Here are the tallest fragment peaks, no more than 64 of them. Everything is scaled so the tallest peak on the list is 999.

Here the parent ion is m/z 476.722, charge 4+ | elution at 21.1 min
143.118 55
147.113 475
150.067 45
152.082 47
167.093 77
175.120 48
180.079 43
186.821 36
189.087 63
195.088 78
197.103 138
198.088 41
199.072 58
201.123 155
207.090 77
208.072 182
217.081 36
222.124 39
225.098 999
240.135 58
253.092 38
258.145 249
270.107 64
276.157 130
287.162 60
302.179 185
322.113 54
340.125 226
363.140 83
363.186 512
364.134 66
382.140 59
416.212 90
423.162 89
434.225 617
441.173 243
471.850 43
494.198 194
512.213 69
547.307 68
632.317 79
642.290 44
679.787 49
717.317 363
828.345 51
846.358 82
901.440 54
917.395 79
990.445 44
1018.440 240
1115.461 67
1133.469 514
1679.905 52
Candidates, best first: {"SHDTAESTREGADIASEK": "99%"}
Modifications: none
Theoretical neutral mass: 1902.8555 Da
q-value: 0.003
Order taken from the database: S1-H2, S7-D13
Peak assignments:
ion	m/z
b2	225.098
y4	434.225
y3	363.186
y1	147.113
y2-H2O	258.145
b4	441.173
b3	340.125
b5-H2O	494.198
a2	197.103
y2	276.157
y4-H2O	416.212
b4-H2O	423.162
y12++	632.317
b2-H2O	207.090
b5	512.213
y5	547.307
internal ST	189.087
internal DT-H2O	199.072
b3-H2O	322.113
y9-H2O	901.440
internal HD	253.092
internal DT	217.081

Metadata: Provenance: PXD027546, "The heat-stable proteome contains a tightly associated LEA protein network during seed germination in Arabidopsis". Origin (species): Arabidopsis thaliana. The study follows Arabidopsis seed germination over 72 hours, from dry seed through 24, 36, 48, 60 and 72 hours after imbibition. It focuses on the heat-stable proteome, including late embryogenesis abundant proteins, alongside primary metabolites. Three biological replicates per time point were used for proteomics. The proteins were cleaved with trypsin. Instrument and fragmentation method: Q Exactive HF, HCD.